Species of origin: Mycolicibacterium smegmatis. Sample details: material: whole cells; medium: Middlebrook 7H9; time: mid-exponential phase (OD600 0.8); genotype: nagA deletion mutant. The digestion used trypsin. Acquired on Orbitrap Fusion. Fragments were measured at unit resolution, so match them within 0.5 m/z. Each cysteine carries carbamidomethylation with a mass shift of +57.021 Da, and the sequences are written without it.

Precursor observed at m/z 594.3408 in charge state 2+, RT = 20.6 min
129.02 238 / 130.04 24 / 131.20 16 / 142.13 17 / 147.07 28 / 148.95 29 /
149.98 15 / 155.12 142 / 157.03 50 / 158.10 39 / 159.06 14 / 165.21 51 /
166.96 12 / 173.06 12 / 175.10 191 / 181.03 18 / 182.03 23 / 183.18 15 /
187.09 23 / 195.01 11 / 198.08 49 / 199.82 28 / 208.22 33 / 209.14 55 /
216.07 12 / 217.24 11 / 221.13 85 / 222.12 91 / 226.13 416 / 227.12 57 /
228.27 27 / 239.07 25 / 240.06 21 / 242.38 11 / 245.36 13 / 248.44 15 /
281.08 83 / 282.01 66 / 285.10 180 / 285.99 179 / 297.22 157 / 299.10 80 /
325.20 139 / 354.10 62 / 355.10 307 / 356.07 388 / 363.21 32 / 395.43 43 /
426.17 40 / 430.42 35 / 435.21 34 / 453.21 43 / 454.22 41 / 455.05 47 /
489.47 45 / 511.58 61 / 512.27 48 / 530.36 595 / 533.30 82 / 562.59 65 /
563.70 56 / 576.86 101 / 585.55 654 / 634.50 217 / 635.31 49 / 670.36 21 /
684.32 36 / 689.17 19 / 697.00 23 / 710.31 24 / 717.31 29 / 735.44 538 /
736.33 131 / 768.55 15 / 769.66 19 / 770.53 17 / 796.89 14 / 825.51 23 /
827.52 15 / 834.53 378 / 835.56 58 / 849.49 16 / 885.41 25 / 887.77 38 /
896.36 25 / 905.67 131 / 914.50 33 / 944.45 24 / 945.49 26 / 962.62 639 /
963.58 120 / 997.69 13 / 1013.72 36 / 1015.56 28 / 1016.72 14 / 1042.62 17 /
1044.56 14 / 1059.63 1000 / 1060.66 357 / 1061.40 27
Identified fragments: 175.10 [y(1)]; 533.30 [y(5)]; 634.50 [y(6)]; 735.44 [y(7)]; 834.53 [y(8)]; 905.67 [y(9)]; 962.62 [y(10)]; 1059.63 [y(11)]; 530.36 [y(11)++]; 226.13 [b(2)]; 914.50 [b(10)]; 1013.72 [b(11)]; 945.49 [y(10)-NH3]; 208.22 [b(2)-H2O]; 209.14 [b(2)-NH3]; 435.21 [b(5)-H2O]; 825.51 [b(9)-H2O]; 198.08 [a(2)]; 585.55 [p-H2O++]; 635.31 [y(6) isotope]; 736.33 [y(7) isotope]; 835.56 [y(8) isotope]; 963.58 [y(10) isotope]; 1060.66 [y(11) isotope]
Call: KPGAVTTTSAVR
ID confidence: very high
Other candidates: none
Mods: none | Chemical formula: C50H90N16O17 | Calculated mass: 1186.6670 Da | Bond coverage: 9 of 11 | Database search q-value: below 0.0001 | Protein: GTP cyclohydrolase 1 (folE, I7FU46) | Protein's organism: Mycolicibacterium smegmatis | Observed mass: 1186.667 Da